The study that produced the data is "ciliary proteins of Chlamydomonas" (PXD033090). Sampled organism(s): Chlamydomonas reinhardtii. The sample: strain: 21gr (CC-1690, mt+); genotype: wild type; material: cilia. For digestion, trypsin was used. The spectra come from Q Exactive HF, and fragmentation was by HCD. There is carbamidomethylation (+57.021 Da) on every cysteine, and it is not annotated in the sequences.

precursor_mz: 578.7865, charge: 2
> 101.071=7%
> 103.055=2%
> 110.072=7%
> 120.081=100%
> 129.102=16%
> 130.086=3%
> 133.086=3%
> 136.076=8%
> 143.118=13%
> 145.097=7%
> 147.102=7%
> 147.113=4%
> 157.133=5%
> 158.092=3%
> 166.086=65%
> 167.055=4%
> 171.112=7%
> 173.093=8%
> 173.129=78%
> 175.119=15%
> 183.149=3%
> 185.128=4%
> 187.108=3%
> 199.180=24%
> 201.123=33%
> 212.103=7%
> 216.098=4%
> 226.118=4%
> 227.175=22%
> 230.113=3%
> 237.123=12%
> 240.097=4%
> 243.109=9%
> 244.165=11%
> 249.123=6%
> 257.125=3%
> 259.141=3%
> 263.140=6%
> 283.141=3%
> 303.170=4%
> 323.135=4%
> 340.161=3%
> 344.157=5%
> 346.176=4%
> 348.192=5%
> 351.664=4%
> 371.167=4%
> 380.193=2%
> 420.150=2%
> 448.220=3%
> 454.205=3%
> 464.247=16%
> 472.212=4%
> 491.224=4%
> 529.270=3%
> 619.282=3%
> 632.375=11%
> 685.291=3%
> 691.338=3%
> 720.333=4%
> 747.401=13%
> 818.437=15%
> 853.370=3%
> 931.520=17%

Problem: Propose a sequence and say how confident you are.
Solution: SLFTNQQTAF - confident

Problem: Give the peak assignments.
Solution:
120.081	Imm-F
173.129	a2
166.086	y1
201.123	b2
237.123	y2
243.109	int. NQ
173.093	int. TA
101.071	Imm-Q
145.097	int. TA-CO
212.103	int. QT-H2O
249.123	int. FT
348.192	b3
344.157	int. TNQ
491.224	int. FTNQ
371.167	int. NQQ
472.212	int. TNQQ
216.098	int. TN
691.338	b6
257.125	int. QQ
230.113	int. QT
448.220	y4-H2O

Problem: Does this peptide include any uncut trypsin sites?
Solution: The peptide contains none.

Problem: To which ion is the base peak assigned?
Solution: m/z 120.081 is labelled Imm-F, which refers to the immonium ion of phenylalanine.

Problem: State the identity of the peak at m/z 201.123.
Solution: m/z 201.123 is due to b2, that is, the first 2 residues (SL), charge 1+.

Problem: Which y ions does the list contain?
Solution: y1 and y2.